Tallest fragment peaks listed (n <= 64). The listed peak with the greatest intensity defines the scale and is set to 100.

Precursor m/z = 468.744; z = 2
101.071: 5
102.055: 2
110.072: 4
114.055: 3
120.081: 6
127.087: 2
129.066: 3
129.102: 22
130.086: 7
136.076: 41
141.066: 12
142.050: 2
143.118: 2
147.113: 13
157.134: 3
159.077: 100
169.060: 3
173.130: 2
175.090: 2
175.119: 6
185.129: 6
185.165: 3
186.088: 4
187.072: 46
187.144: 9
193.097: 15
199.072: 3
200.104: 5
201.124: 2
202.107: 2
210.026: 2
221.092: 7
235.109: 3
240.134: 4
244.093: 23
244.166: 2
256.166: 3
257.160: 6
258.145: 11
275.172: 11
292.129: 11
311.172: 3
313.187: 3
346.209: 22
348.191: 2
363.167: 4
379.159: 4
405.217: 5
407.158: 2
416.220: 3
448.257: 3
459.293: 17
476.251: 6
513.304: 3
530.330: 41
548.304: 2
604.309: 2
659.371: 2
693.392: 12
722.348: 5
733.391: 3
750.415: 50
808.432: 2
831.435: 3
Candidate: DAGYALAQK
Est. probability: 0.99
Mods: none
Intensity explained: 83%
Protein's organism: Burkholderia thailandensis
Precursor neutral mass: 935.473 Da
Annotation: 101.071 imm. Q | 129.066 internal-AG | 129.102 y1-H2O+ | 130.086 y1-NH3+ | 136.076 imm. Y | 147.113 y1+ | 157.134 internal-AL-CO | 159.077 a2+ | 169.060 b2-H2O+ | 185.129 internal-AL | 187.072 b2+ | 193.097 internal-GY-CO | 200.104 internal-AQ | 221.092 internal-GY | 235.109 internal-YA | 244.093 b3+ | 256.166 internal-ALA | 257.160 y2-H2O+ | 258.145 y2-NH3+ | 275.172 y2+ | 292.129 internal-AGY | 313.187 internal-LAQ | 346.209 y3+ | 348.191 internal-YAL | 363.167 internal-AGYA | 379.159 a4+ | 405.217 internal-GYAL | 407.158 b4+ | 459.293 y4+ | 513.304 y5-NH3+ | 530.330 y5+ | 693.392 y6+ | 733.391 y7-NH3+ | 750.415 y7+

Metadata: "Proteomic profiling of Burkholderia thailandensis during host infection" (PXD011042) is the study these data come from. The study covers Homo sapiens and Burkholderia thailandensis. Recorded for this sample: extract: total lysate (input); fraction: gel band 10. Digestion was done with trypsin. The mass spectrometer was Q Exactive.